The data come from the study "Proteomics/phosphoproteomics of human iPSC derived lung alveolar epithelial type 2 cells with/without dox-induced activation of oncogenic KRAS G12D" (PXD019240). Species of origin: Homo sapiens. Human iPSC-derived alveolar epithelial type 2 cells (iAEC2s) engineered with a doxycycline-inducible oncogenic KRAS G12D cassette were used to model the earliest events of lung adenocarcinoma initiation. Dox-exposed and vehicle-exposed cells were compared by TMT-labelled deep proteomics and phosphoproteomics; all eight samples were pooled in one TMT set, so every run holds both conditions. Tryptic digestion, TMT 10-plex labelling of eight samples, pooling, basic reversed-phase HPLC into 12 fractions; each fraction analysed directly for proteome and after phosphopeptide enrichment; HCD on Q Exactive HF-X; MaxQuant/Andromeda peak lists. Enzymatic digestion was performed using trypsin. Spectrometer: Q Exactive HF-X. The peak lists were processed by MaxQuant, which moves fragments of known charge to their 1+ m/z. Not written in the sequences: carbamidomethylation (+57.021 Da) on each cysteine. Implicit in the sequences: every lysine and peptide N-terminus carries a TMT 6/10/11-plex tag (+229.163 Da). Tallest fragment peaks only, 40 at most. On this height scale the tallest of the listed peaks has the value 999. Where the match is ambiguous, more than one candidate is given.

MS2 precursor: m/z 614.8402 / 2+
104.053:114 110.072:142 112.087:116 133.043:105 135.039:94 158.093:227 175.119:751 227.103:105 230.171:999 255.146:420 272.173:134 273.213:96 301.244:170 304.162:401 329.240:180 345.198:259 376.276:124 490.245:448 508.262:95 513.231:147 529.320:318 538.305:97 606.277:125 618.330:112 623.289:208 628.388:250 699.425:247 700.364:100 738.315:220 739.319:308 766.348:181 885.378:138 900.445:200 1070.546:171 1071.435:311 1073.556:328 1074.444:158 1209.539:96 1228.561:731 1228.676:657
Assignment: VAEVAPEER (prob. 0.99)
Molecular formula: C50[13C]4H90N13[15N]O18 | Calculated monoisotopic mass: 1227.6662 Da | Matched intensity: 47% | Cleavages seen: 6 of 8 | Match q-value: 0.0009 | Organism: Homo sapiens | Precursor neutral mass: 1227.666 Da | Order not fixed by the main ion series: A2-E3, P6-E7
Fragment assignments: immonium R-17 (112.087) | y1-17 (158.093) | y1 (175.119) | intact tag (230.171) | a1 (301.244) | y2 (304.162) | b1 (329.240) | y4-17 (513.231) | b3 (529.320) | b4 (628.388) | b5 (699.425) | y6 (700.364) | y8 (900.445) | parent (1228.676)